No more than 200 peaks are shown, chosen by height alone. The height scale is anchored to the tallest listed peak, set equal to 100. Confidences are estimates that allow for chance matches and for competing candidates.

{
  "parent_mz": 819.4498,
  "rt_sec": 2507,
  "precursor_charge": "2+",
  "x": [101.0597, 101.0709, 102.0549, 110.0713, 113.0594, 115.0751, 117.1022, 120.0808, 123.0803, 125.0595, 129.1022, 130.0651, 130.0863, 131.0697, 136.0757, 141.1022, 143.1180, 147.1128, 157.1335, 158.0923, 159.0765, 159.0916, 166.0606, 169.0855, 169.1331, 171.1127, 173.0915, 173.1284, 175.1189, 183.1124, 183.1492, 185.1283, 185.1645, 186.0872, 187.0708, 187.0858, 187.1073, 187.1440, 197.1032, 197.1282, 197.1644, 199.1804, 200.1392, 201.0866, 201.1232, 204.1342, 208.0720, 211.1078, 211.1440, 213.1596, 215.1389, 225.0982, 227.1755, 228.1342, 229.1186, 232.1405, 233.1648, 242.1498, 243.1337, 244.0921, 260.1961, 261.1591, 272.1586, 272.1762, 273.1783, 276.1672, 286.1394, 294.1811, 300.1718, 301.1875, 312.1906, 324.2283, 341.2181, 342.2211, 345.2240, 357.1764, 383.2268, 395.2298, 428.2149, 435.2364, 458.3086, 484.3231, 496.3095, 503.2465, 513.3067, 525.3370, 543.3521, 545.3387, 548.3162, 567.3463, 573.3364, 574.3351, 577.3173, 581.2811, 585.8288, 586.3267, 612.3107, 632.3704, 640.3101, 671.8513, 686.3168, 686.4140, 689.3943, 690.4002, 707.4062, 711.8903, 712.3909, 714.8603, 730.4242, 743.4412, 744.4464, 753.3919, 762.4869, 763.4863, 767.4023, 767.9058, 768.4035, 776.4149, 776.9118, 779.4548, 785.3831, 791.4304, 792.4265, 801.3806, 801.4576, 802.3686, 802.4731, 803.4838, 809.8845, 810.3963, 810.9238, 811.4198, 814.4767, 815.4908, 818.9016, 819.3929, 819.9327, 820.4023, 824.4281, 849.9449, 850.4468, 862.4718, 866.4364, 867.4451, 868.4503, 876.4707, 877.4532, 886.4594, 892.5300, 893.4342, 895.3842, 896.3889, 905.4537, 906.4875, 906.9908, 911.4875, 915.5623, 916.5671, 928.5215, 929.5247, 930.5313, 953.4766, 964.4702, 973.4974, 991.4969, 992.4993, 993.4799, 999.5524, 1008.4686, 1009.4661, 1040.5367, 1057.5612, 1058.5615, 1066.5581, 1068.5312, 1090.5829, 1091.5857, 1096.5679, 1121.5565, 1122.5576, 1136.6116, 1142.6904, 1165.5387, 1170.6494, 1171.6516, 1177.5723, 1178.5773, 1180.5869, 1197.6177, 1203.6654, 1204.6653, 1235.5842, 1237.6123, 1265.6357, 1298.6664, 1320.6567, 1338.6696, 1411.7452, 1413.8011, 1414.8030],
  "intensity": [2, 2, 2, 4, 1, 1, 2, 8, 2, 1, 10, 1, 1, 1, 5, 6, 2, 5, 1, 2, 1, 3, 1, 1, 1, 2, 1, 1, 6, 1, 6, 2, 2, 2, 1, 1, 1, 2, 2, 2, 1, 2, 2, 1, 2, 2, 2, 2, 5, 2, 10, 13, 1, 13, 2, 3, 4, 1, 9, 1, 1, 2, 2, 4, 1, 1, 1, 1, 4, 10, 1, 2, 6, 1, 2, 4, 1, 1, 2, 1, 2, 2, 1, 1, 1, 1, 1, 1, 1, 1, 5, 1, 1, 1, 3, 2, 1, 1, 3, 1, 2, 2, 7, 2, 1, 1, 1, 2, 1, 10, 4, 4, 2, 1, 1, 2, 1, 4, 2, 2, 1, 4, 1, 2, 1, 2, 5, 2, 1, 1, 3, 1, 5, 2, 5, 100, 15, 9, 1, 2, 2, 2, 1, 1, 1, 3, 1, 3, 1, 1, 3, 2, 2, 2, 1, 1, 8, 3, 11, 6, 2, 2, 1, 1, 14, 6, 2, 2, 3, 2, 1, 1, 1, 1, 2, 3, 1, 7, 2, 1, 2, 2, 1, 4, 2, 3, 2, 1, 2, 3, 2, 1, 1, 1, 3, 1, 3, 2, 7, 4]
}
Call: SHPILVEAPEGITFK, 0.99
Share of listed intensity explained: 16%
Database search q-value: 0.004
From protein: Large ribosomal subunit protein uL6 (rplF, D6B574)
Precursor neutral mass: 1636.885 Da
Specificity: one end was not made by the enzyme
Interpreted peaks: 991.4969 y9, 225.0982 b2, 129.1022 y1-H2O, 120.0808 imm F, 1413.8011 y13, 992.4993 y9 isotope, 147.1128 y1, 1414.8030 y13 isotope, 791.4304 y7, 110.0713 imm H, 1203.6654 y11, 1090.5829 y10, 810.9238 precursor-NH3++, 862.4718 y8, 102.0549 imm E, 1204.6653 y11 isotope, 197.1032 a2, 707.4062 y13++, 130.0863 y1-NH3, 435.2364 b4, 811.4198 precursor-NH3++ isotope, 395.2298 y3, 294.1811 y2, 1091.5857 y10 isotope, 973.4974 y9-H2O, 548.3162 b5, 792.4265 y7 isotope

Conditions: Protease for the digest: trypsin. Acquired on Orbitrap Exploris 480 with HCD.